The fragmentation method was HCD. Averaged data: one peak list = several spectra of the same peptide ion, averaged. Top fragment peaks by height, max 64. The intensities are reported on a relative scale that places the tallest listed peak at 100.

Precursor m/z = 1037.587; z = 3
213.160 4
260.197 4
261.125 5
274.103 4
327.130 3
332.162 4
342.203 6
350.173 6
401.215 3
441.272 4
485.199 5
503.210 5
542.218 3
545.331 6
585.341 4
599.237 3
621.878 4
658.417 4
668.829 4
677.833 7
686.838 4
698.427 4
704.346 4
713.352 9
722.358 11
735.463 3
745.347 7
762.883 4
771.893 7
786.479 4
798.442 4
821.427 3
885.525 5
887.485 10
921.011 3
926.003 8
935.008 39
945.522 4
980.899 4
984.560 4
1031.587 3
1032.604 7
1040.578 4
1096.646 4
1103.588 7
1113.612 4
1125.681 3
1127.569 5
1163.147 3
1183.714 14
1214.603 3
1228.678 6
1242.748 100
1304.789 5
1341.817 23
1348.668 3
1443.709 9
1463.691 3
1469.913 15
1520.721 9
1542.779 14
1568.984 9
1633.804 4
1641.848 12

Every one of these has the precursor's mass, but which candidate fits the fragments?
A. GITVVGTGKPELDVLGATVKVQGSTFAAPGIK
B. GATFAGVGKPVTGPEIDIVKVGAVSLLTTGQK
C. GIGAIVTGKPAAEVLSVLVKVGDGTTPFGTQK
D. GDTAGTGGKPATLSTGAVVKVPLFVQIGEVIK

Final answer: D, GDTAGTGGKPATLSTGAVVKVPLFVQIGEVIK. b and y ions matched in the spectrum: 1 for A, 1 for B, 0 for C and 28 for D.

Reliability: 99%
Interpreted peaks:
213.16,VI internal
260.20,y2
274.10,b3
327.13,b4-H2O
342.20,EVI internal
485.20,b6-H2O
503.21,b6
542.22,b7-H2O
545.33,y5
585.34,PLFVQ internal
599.24,b8-H2O
621.88,y11++
658.42,y6
677.83,b16-H2O++
686.84,b16++
698.43,PLFVQI internal
713.35,b17-H2O++
722.36,b17++
735.46,y13++
745.35,b9
762.88,b18-H2O++
771.89,b18++
786.48,y7
821.43,b19++
926.00,b21-H2O++
935.01,b21++
1031.59,p-H2O+++
1032.60,y9
1113.61,b24++
1127.57,b13
1163.15,b25++
1183.71,y23++
1214.60,b14
1242.75,y11
1304.79,y26++
1341.82,y12
1443.71,b17
1469.91,y13
1542.78,b18
1568.98,y14
1641.85,b19